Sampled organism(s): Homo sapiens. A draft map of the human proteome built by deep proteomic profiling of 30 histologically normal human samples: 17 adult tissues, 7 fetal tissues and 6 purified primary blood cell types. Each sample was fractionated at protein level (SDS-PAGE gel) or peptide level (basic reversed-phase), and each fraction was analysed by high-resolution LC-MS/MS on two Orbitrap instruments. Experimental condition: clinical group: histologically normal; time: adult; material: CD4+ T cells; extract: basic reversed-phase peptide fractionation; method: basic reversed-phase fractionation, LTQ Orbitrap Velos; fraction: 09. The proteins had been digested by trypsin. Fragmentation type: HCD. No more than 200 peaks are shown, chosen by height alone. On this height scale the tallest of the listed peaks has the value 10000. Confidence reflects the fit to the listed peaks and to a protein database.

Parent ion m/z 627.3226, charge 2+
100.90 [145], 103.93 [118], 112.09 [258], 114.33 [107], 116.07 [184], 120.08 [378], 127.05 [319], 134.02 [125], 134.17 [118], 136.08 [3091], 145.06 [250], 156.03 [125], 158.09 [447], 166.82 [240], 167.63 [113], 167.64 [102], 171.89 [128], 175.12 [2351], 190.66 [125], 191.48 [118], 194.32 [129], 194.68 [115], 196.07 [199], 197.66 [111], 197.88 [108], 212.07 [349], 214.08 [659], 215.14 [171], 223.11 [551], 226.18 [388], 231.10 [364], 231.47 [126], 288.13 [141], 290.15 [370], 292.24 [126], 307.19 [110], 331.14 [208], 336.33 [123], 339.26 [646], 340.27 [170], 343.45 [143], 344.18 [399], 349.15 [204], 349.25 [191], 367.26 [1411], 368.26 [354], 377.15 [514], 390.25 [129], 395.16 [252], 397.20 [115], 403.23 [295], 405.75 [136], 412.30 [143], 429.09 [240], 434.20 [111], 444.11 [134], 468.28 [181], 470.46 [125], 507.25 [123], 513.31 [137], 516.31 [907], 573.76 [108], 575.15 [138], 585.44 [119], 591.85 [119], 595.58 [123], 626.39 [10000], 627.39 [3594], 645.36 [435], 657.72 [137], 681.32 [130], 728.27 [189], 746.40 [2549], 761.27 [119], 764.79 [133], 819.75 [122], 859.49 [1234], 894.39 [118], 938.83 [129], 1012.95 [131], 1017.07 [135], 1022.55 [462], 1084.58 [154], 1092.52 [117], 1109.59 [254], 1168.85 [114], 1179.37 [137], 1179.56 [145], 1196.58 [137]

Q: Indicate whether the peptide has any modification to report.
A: Yes. Mods: carbamylation on the N-terminus.

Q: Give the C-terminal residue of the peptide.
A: Arginine, R.

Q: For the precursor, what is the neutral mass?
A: 1252.631 Da, calculated as (m/z − 1.00728) × 2.

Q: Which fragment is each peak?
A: y1 +R (175.12), y2 +D (290.15), y3 +I (403.23), y4 +L (516.31), y5 +E (645.36), y6 +T (746.40), y7 +L (859.49), y8 +Y (1022.55), y9 +S (1109.59), b1 +[+43.0058]-T (145.06), b3 +SY (395.16), y1-NH3 (158.09), b2-H2O (214.08), b3-H2O (377.15), int(LT) (215.14), int(TE) (231.10), int(LTE) (344.18), imm(R-NH3) (112.09), imm(Y) (136.08)

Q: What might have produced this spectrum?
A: {"[+43.0058]-TSYLTELIDR": 0.99}

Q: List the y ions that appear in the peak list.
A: y1, y2, y3, y4, y5, y6, y7, y8 and y9.

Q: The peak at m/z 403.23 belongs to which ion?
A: The m/z 403.23 peak is y3, meaning the last 3 residues (IDR), charge 1+.

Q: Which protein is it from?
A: Serine/threonine-protein kinase 24 (STK24, Q9Y6E0), residues 293 to 302 (other genes whose proteins hold it: 1).